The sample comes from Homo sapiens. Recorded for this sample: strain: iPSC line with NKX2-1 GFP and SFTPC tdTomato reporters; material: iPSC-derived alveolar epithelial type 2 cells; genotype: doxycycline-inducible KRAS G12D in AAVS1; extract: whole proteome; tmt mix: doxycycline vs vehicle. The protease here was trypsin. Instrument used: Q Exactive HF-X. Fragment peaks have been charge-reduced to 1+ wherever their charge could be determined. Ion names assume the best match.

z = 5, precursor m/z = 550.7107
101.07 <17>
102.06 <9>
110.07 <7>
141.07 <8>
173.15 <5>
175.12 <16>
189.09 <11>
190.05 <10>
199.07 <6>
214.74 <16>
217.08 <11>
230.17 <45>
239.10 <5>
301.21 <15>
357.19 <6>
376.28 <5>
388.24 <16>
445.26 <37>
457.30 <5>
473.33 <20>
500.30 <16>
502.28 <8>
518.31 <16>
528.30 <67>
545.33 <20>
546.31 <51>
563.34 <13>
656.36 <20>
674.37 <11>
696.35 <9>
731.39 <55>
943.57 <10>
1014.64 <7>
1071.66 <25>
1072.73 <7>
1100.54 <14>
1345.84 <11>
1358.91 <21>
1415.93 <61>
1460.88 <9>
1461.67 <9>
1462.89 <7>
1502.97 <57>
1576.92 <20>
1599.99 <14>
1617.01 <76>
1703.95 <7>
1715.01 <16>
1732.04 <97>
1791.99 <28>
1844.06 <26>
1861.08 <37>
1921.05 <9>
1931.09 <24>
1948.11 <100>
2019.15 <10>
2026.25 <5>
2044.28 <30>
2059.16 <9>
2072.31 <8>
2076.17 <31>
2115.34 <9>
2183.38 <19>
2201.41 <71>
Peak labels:
- y1, 376.28
- y2, 473.33
- y7, 1358.91
- y8, 1415.93
- y9, 1502.97
- y10, 1617.01
- y11, 1732.04
- y12, 1861.08
- y13, 1948.11
- y14, 2019.15
- y15, 2076.17
- b1, 301.21
- b2, 388.24
- b3, 445.26
- b4, 546.31
- b5, 674.37
- b6, 731.39
- y10-NH3, 1599.99
- y11-NH3, 1715.01
- y12-NH3, 1844.06
- y13-NH3, 1931.09
- y15-NH3, 2059.16
- b4-H2O, 528.30
- b5-H2O, 656.36
- a4, 518.31
- internal SE-CO, 189.09
- internal SE-H2O, 199.07
- internal SE, 217.08
- Imm-Q, 101.07
- Imm-E, 102.06
- cleaved tag, 230.17
Proposed sequence: [TMT6plex]-ASGTQGASEDNSGGGGK[TMT6plex]K[TMT6plex]PK[TMT6plex]
Estimated confidence: confident, 99%
PTMs: a TMT 6/10/11-plex tag on the N-terminus, a TMT 6/10/11-plex tag on K17, a TMT 6/10/11-plex tag on K18 and a TMT 6/10/11-plex tag on K20; Elemental formula: C104[13C]16H201N29[15N]4O39; Calculated mass: 2748.5178 Da; Error: -0.2 ppm; Backbone bonds with an ion: 15 of 19; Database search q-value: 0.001; From protein: Retinoic acid-induced protein 1 (RAI1, Q7Z5J4); Precursor neutral mass: 2748.517 Da; Residues whose order the peaks leave open: G14-K18